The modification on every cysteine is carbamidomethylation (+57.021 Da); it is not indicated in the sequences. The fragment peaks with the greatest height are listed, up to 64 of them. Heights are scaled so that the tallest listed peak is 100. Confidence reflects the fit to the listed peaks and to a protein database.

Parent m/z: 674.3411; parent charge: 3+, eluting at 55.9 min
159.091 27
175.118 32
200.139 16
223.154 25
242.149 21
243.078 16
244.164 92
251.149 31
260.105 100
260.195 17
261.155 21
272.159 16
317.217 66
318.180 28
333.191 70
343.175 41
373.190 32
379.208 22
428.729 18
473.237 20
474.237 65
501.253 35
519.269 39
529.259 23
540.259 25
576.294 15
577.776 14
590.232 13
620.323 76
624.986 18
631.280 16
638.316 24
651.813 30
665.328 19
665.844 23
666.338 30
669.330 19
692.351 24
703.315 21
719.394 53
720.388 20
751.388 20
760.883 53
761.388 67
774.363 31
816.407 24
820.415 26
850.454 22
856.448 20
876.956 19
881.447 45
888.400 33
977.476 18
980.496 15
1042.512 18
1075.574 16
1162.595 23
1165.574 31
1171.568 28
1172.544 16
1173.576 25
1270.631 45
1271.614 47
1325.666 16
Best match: MQLQHLVEGEHVTSDGLK - near certain, 99%
Elemental formula: C86H141N25O29S
Calculated mass: 2020.0048 Da
Explained intensity: 52%
Bond coverage: 13 of 17
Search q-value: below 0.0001
From protein: Unconventional myosin-Vc (MYO5C, Q9NQX4)
Protein positions: 1041-1058
Measured neutral mass: 2020.001 Da
Order taken from the database: M1-Q2, G9-E10, S14-D15, L17-K18
Fragment annotation: {"y2 +LK": 260.20, "y3 +G": 317.22, "y5 +SD": 519.27, "y6 +T": 620.32, "y7 +V": 719.39, "y8 +H": 856.45, "y8²⁺": 428.73, "y10 +GE": 1042.51, "y11 +E": 1171.57, "y12 +V": 1270.63, "y13²⁺ +L": 692.35, "y14²⁺ +H": 760.88, "y16²⁺ +LQ": 881.45, "b2 +MQ": 260.11, "b3 +L": 373.19, "b4 +Q": 501.25, "b5 +H": 638.32, "b6 +L": 751.39, "b7 +V": 850.45, "b10 +EGE": 1165.57, "b11²⁺ +H": 651.81, "y11-NH3²⁺": 577.78, "y15-NH3²⁺": 816.41, "b2-NH3": 243.08, "int HL-CO": 223.15, "int QL": 242.15, "int HL": 251.15, "int LQH": 379.21, "y14²⁺+i": 761.39}

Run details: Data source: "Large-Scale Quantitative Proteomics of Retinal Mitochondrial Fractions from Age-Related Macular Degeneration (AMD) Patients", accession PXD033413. Organism of origin: Homo sapiens. Recorded for this sample: material: retinal pigment epithelium, organelle-enriched fraction; clinical group: no AMD (Minnesota Grading System stage 1). Digestion of the proteins employed trypsin. MS/MS acquired on Orbitrap Fusion Lumos.